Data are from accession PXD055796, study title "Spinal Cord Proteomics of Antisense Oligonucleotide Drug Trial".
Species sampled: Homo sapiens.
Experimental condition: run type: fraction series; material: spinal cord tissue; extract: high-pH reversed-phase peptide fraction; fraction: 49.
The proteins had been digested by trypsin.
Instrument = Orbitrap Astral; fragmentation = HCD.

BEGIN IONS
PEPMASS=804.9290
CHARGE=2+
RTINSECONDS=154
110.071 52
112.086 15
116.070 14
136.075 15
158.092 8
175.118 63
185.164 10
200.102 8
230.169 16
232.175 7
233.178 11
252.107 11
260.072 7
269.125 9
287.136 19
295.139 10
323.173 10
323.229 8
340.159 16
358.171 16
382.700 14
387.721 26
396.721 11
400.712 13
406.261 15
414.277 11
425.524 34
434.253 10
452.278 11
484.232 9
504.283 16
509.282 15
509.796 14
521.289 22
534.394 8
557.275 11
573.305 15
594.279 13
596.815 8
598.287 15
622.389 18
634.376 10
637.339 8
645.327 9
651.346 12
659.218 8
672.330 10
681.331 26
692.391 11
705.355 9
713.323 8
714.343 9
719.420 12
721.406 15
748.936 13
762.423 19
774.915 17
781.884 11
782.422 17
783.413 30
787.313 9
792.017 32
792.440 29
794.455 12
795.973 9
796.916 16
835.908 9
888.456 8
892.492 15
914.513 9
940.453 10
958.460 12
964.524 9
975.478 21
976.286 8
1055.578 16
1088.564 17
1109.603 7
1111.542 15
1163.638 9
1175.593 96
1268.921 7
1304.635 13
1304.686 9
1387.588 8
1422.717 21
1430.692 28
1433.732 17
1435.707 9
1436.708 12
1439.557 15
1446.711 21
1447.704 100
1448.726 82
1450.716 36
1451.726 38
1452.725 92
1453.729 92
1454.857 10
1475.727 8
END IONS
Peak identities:
y1	175.118
y6	645.327
y6++	323.173
y9	888.456
y10	975.478
y11	1088.564
y12	1175.593
b1	434.253
b2	521.289
b3	634.376
b4	721.406
b5	792.440
b7	964.524
b9	1163.638
y1-NH3	158.092
y2-NH3	287.136
y3-NH3	358.171
y5-NH3	557.275
y10-NH3	958.460
a1	406.261
immonium R-NH3	112.086
Call: (+304.21)-ESLSAATAQAAER (high)
Modified residues: a TMTpro tag on the N-terminus | Formula: C60[13C]7H114N18[15N]2O25 | Explained intensity: 23% | Bond coverage: 8 of 12 | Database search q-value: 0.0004 | Residues whose order the peaks leave open: A6-T7, A8-Q9, A10-E12